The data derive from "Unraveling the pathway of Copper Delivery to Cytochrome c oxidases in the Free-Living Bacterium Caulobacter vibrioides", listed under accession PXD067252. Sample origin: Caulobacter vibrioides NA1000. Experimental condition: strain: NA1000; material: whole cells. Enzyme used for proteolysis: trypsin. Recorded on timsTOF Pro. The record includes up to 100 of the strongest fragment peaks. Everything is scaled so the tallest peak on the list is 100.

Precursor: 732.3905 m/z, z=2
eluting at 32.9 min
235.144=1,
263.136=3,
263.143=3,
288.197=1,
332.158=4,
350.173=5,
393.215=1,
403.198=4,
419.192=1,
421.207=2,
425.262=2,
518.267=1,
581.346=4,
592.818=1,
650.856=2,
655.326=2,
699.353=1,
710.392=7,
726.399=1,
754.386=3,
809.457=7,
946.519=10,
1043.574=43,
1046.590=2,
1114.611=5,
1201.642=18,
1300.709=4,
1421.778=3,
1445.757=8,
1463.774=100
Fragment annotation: a2 at 235.144 | b2 at 263.136 | b3-H2O at 332.158 | b3 at 350.173 | a4 at 393.215 | b4-H2O at 403.198 | b4 at 421.207 | y3 at 425.262 | b5 at 518.267 | y5 at 581.346 | y11-NH3²⁺ at 592.818 | y12²⁺ at 650.856 | b6 at 655.326 | y6 at 710.392 | b7 at 754.386 | y7 at 809.457 | y8 at 946.519 | y9 at 1043.574 | y10 at 1114.611 | y11 at 1201.642 | y12 at 1300.709 | precursor at 1463.774
ID: YVSAPHVEGVHLR (secure)
Mods: none
Calculated monoisotopic mass: 1462.7681 Da
Error: -1.1 ppm
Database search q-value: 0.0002
Measured neutral mass: 1462.766 Da
Residues whose order the peaks leave open: G9-V10, H11-R13